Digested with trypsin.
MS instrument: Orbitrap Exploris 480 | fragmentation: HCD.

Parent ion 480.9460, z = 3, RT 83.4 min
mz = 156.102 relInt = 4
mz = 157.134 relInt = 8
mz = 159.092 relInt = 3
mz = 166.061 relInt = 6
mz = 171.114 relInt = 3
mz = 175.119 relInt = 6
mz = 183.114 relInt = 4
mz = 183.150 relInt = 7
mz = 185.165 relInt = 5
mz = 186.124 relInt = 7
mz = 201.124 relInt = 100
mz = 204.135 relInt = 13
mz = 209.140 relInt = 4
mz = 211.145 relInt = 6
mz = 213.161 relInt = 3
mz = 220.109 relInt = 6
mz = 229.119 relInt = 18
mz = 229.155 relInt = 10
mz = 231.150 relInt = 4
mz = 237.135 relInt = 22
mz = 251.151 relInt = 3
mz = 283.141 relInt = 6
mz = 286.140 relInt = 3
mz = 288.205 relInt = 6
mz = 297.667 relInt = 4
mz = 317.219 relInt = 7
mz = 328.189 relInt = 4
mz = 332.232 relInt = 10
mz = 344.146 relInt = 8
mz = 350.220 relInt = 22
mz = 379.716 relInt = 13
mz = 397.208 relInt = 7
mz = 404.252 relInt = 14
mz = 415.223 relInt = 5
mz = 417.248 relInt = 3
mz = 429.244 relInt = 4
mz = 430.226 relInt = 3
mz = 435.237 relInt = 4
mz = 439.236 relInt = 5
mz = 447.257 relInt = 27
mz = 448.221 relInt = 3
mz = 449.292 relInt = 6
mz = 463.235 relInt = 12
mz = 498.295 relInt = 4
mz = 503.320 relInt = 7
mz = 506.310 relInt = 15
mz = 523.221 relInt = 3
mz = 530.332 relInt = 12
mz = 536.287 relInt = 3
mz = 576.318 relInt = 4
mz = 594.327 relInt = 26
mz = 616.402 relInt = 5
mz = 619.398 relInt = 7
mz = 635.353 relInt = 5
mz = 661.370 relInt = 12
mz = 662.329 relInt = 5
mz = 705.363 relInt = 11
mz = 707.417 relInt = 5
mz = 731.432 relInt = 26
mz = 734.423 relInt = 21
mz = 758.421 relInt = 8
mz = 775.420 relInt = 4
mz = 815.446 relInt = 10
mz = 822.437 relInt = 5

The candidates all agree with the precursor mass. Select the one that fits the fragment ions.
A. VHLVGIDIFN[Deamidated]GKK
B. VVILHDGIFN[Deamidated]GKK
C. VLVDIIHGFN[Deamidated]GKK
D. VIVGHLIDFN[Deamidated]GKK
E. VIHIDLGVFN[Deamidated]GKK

A = VHLVGIDIFN[Deamidated]GKK. Tally of matched b and y ions: 12 for A, 6 for B, 5 for C, 8 for D and 6 for E.

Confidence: 0.90
Explained peaks: 447.257 is y4+ | 594.327 is y5+ | 237.135 is b2+ | 350.220 is b3+ | 734.423 is b7+ | 506.310 is b5+ | 332.232 is y3+ | 619.398 is b6+ | 449.292 is b4+ | 707.417 is y6+ | 822.437 is y7+ | 209.140 is a2+ | 297.667 is y5++ | 429.244 is y4-H2O+ | 430.226 is y4-NH3+ | 448.221 is internal FN[Deamidated]GK | 286.140 is internal GID